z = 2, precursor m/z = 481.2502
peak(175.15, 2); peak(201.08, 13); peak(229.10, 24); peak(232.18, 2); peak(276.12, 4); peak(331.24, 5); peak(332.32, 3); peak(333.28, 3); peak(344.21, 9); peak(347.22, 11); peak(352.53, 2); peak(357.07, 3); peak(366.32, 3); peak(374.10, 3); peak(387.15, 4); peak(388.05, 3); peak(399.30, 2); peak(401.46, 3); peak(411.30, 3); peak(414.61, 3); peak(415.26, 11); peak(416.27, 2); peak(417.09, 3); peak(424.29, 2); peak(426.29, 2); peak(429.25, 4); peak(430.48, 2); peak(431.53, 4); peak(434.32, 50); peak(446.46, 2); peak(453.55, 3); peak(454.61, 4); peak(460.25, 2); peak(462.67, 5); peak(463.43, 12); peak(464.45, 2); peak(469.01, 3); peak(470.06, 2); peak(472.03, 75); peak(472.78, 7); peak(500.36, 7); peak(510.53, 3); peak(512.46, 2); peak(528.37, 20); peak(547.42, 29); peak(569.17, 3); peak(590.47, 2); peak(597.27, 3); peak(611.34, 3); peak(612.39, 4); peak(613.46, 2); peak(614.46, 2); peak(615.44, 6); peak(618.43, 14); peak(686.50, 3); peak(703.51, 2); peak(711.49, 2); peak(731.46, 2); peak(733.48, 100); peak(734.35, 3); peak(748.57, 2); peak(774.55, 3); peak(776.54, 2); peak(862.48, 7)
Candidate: LDDALSATR
Probability: 0.99
Could also be: none
Molecular formula: C39H68N12O16 | Error: -1.8 ppm | Share of listed intensity explained: 72%
Explained peaks:
peak(175.15, 2) <y1>; peak(201.08, 13) <a2>; peak(229.10, 24) <b2>; peak(232.18, 2) <?>; peak(276.12, 4) <?>; peak(331.24, 5) <?>; peak(332.32, 3) <?>; peak(333.28, 3) <?>; peak(344.21, 9) <b3>; peak(347.22, 11) <y3>; peak(352.53, 2) <?>; peak(357.07, 3) <?>; peak(366.32, 3) <?>; peak(374.10, 3) <?>; peak(387.15, 4) <?>; peak(388.05, 3) <?>; peak(399.30, 2) <?>; peak(401.46, 3) <?>; peak(411.30, 3) <?>; peak(414.61, 3) <?>; peak(415.26, 11) <b4>; peak(416.27, 2) <?>; peak(417.09, 3) <?>; peak(424.29, 2) <?>; peak(426.29, 2) <?>; peak(429.25, 4) <?>; peak(430.48, 2) <?>; peak(431.53, 4) <?>; peak(434.32, 50) <y4>; peak(446.46, 2) <?>; peak(453.55, 3) <?>; peak(454.61, 4) <?>; peak(460.25, 2) <?>; peak(462.67, 5) <?>; peak(463.43, 12) <?>; peak(464.45, 2) <?>; peak(469.01, 3) <?>; peak(470.06, 2) <?>; peak(472.03, 75) <p-H2O²⁺>; peak(472.78, 7) <?>; peak(500.36, 7) <a5>; peak(510.53, 3) <?>; peak(512.46, 2) <?>; peak(528.37, 20) <b5>; peak(547.42, 29) <y5>; peak(569.17, 3) <?>; peak(590.47, 2) <?>; peak(597.27, 3) <b6-H2O>; peak(611.34, 3) <?>; peak(612.39, 4) <?>; peak(613.46, 2) <?>; peak(614.46, 2) <?>; peak(615.44, 6) <b6>; peak(618.43, 14) <y6>; peak(686.50, 3) <b7>; peak(703.51, 2) <?>; peak(711.49, 2) <?>; peak(731.46, 2) <?>; peak(733.48, 100) <y7>; peak(734.35, 3) <y7 13C>; peak(748.57, 2) <?>; peak(774.55, 3) <?>; peak(776.54, 2) <?>; peak(862.48, 7) <?>

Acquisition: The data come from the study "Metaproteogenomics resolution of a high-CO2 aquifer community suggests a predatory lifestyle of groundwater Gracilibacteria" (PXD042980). Conditions of this sample: organism: groundwater microbial community; material: filtered groundwater biomass; setting: high-CO2 cold-water geyser groundwater; extract: SDS protein extract, in-gel tryptic digest. The protease here was trypsin. MS instrument: LTQ Orbitrap Elite | fragmentation: CID. Expect fragment mass errors of up to 0.5 m/z.